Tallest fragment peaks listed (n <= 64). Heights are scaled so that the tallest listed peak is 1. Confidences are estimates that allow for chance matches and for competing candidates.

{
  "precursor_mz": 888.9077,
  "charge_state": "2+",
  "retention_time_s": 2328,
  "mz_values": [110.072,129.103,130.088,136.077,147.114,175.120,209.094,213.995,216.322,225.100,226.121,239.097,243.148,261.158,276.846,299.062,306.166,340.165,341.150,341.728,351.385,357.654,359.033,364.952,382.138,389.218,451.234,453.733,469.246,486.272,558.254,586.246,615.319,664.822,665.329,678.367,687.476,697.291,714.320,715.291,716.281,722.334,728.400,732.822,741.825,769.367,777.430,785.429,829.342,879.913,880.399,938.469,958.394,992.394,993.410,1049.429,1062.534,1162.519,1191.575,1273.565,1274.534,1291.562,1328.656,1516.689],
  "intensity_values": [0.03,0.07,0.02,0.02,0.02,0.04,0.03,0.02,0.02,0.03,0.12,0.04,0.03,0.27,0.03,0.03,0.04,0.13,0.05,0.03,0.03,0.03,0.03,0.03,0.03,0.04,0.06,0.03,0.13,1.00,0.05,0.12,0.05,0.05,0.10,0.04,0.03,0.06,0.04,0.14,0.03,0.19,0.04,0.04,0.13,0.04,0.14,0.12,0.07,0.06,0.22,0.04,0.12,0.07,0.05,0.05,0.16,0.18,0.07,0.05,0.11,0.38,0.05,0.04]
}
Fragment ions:
147.11 y_1 +K
261.16 y_2 +N
389.22 y_3 +Q
486.27 y_4 +P
615.32 y_5 +E
728.40 y_6 +L
785.43 y_7 +G
1062.53 y_9 +NY
1191.58 y_10 +E
664.82 y_11++ +H
722.33 y_12++ +N(+0.98)
586.25 b_4
715.29 b_5 +E
829.34 b_6 +N
992.39 b_7 +Y
1049.43 b_8 +G
1162.52 b_9 +L
1291.56 b_10 +E
129.10 y_1-H2O
130.09 y_1-NH3
243.15 y_2-H2O
469.25 y_4-NH3
1274.53 b_10-NH3
306.17 a_2
558.25 a_4
879.91 precursor-H2O++
880.40 precursor-NH3++
226.12 internal-PQ
340.17 internal-PQN
382.14 internal-N(+0.98)HE
110.07 immonium H
136.08 immonium Y
Ranking: {"WFN(+0.98)HENYGLEPQNK": "very high, 99%"}
Monoisotopic mass: 1775.7903 Da
Error: +5.9 ppm
Explained intensity: 73%
Protein match: Flavin-containing monooxygenase 2 (FMO2, Q99518)
Position in protein: 263-276
Taxon: Homo sapiens
Measured neutral mass: 1775.801 Da

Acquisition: The sample under study is from Homo sapiens. Enzymatic digestion was performed using trypsin. Fragmented using HCD.